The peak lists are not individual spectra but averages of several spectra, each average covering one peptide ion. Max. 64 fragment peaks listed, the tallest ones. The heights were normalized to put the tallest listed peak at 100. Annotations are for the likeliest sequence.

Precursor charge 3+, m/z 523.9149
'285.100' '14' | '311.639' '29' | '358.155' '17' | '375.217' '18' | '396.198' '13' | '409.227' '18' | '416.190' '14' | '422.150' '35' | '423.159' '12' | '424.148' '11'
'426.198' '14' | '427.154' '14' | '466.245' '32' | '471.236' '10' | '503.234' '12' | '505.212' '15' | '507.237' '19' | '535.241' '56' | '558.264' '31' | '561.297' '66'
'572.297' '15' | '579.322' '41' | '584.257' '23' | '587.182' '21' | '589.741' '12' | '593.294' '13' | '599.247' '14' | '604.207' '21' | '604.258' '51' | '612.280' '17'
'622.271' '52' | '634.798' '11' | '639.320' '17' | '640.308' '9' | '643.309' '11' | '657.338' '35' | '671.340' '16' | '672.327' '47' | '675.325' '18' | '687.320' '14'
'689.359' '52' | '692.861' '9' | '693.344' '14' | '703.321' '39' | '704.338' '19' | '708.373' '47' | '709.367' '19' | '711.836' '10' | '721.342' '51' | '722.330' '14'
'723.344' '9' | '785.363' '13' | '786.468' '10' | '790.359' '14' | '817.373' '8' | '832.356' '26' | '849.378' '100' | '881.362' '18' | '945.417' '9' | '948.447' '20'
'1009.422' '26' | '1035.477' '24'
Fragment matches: b2 at 285.100, b5 2+ at 311.639, b3-CH4SO at 358.155, y3 at 375.217, y6-H2O 2+ at 416.190, b3 at 422.150, b3 M+1 at 423.159, b4-CH4SO at 471.236, b8 2+ at 505.212, a4 at 507.237, b4 at 535.241, b5-CH4SO at 558.264, y4 at 561.297, b9-NH3 2+ at 589.741, internal-C[+57.0215]QWE at 604.207, b5-H2O at 604.258, b5 at 622.271, y10-NH3 2+ at 634.798, y10 2+ at 643.309, b6-CH4SO at 657.338, y5-H2O at 671.340, y5-NH3 at 672.327, y5 at 689.359, a6 at 693.344, b6-H2O at 703.321, y11 2+ at 711.836, b6 at 721.342, p 2+ at 785.363, b7-CH4SO at 817.373, y6-NH3 at 832.356, y6 at 849.378, b7 at 881.362, b8-CH4SO at 945.417, y7 at 948.447, b8 at 1009.422, y8 at 1035.477
Top hit: M[+15.9949]HHLSVC[+57.0215]QWEVK, probability 0.99
Molecular formula: C68H104N20O19S2
Theoretical neutral mass: 1568.7228 Da
Bonds covered: 9 of 11

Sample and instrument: Organism: Zea mays. Note that fragmentation was by CID.